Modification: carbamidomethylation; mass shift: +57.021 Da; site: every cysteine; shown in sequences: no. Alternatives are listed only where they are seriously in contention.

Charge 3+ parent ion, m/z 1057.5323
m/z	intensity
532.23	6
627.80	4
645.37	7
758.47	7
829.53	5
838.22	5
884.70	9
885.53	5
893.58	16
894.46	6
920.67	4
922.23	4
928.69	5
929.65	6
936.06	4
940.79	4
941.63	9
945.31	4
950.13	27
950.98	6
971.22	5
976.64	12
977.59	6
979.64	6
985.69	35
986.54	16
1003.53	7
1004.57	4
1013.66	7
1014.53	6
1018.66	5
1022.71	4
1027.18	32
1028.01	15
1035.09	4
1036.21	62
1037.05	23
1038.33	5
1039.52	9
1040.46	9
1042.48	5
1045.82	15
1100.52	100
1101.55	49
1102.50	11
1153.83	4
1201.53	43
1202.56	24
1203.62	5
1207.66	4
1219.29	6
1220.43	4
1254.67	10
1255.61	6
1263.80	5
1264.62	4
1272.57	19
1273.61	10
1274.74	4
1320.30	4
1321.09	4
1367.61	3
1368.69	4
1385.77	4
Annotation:
mz,ion
532.23,y4
645.37,y5
758.47,y6
1003.53,y9
1100.52,y10
1201.53,y11
1272.57,y12
1385.77,y13
893.58,b16(2+)
950.13,b17(2+)
985.69,b18(2+)
1036.21,b19(2+)
1263.80,b24(2+)
1320.30,b25(2+)
976.64,b18-18(2+)
1027.18,b19-18(2+)
1254.67,b24-18(2+) or y12-18
1004.57,y9 M+1
1101.55,y10 M+1
1202.56,y11 M+1
1273.61,y12 M+1
Top candidate: ELLTQMGQLYGHVADELATPSSAILDIER (confidence 90%)
Formula: C138H224N36O47S | Monoisotopic mass: 3169.5965 Da | Share of listed intensity explained: 64% | Bonds covered: 8 of 28 | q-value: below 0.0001

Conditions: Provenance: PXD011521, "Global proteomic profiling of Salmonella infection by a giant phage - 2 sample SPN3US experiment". Protein cleavage by trypsin. Acquisition instrument: LTQ Orbitrap Velos. The fragment scans are low resolution (about ±0.5 m/z).